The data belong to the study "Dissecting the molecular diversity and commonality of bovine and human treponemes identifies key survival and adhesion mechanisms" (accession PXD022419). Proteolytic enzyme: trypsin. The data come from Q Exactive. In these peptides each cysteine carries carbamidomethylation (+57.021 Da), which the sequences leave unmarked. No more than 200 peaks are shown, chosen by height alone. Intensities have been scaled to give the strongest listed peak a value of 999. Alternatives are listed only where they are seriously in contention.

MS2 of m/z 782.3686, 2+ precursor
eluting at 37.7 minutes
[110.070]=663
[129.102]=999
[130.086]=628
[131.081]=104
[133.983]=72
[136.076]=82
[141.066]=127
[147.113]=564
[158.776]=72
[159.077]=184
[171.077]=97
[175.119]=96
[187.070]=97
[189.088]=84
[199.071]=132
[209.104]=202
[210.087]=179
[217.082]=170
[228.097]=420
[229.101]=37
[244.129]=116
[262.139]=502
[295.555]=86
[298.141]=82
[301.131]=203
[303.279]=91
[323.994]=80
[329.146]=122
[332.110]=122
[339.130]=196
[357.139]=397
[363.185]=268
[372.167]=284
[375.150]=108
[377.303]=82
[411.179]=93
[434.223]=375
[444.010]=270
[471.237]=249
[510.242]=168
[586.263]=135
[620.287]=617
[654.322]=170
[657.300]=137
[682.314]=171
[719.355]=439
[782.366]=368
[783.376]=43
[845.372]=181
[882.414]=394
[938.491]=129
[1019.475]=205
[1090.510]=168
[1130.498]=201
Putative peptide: GTSEVAHYVADATDK
Probability: 0.99
Monoisotopic mass: 1562.7213 Da
Matched intensity: 81%
Bonds covered: 11 of 14
Neutral mass: 1562.723 Da
Order not shown by the fragments: G1-T2, S3-E4, A10-D11
Interpreted peaks: 147.113 [y1], 262.139 [y2], 363.185 [y3], 434.223 [y4], 620.287 [y6], 719.355 [y7], 882.414 [y8], 1019.475 [y9], 510.242 [y9^2], 1090.510 [y10], 159.077 [b2], 375.150 [b4], 682.314 [b7], 845.372 [b8], 1130.498 [b11], 129.102 [y1-18], 130.086 [y1-17], 244.129 [y2-18], 141.066 [b2-18], 228.097 [b3-18], 357.139 [b4-18], 131.081 [a2], 654.322 [a7], 782.366 [precursor^2], 171.077 [TS-18 internal], 187.070 [AD internal], 189.088 [TS internal], 199.071 [SE-18 internal], 209.104 [AH internal], 217.082 [SE internal], 301.131 [HY internal], 372.167 [AHY internal], 110.070 [imm. H], 136.076 [imm. Y], 229.101 [b3-18 M+1]